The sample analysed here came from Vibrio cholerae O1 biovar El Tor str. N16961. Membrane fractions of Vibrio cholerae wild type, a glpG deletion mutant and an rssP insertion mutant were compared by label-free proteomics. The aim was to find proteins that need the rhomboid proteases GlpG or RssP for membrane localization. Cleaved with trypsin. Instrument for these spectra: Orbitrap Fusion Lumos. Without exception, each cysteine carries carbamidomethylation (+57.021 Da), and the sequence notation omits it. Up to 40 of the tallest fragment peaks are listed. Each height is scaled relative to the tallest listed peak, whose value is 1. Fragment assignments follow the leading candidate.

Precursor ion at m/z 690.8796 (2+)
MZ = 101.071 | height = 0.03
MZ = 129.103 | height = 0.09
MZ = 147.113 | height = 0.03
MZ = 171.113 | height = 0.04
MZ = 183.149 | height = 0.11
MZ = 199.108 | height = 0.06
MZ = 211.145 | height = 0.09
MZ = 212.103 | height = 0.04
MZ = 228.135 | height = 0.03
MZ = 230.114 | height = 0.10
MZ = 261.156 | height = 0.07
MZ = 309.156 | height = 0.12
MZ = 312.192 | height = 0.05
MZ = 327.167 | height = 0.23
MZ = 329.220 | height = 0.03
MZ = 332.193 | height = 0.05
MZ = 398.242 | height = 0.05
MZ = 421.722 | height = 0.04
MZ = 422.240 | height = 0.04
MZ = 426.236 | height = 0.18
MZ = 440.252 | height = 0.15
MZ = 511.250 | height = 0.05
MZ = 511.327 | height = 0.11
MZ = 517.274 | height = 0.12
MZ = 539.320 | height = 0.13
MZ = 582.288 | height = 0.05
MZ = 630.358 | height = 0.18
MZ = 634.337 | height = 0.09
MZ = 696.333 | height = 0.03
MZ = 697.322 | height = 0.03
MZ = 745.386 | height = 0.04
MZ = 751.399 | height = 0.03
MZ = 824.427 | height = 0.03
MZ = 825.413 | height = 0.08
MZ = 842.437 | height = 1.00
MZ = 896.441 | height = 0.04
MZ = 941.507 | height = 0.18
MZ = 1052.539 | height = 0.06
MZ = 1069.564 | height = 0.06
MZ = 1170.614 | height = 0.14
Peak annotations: 842.437 y(8)+, 327.167 PTQ internal, 630.358 y(6)+, 426.236 PTQV internal, 941.507 y(9)+, 440.252 b(4)+, 1170.614 y(11)+, 539.320 b(5)+, 309.156 PTQ-H2O internal, 517.274 y(5)+, 511.327 a(5)+, 183.149 a(2)+, 230.114 TQ internal, 634.337 y(12)++, 129.103 y(1)-H2O+, 211.145 b(2)+, 825.413 y(8)-NH3+, 261.156 y(2)+, 1052.539 y(10)-NH3+, 1069.564 y(10)+, 199.108 PT internal, 332.193 y(3)+, 582.288 PDIGQA internal, 312.192 b(3)+, 511.250 PDIGQ internal, 422.240 b(4)-H2O+, 171.113 IG internal, 745.386 y(7)+, 421.722 y(8)++, 212.103 TQ-H2O internal, 101.071 imm. Q, 824.427 y(8)-H2O+, 751.399 b(7)+, 147.113 y(1)+, 228.135 QV internal
Best hit: LPTQVPDIGQANK
Confidence: 99%
Modified residues: none
Monoisotopic mass: 1379.7409 Da
Precursor mass error: +2.7 ppm
Cleavages seen: 11 of 12
Protein: Acyl protein synthase/acyl-CoA reductase RfbN (VC_0251, Q9KV99)
Taxon: Vibrio cholerae
Neutral mass: 1379.745 Da
Stretches of unproven order: G9-Q10